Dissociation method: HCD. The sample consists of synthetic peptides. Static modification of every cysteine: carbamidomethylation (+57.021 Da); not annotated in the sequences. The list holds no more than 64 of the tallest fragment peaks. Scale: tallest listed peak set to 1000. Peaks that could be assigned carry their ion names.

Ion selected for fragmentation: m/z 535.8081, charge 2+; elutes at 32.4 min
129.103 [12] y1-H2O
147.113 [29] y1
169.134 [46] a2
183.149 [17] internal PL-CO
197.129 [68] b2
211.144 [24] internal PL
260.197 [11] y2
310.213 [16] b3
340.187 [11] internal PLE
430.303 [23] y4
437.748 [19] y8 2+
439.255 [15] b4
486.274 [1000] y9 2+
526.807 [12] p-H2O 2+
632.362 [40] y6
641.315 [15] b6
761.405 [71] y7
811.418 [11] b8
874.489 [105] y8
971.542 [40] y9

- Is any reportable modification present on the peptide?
  No modifications to list.

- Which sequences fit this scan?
  1. VPLESDVALK: 99%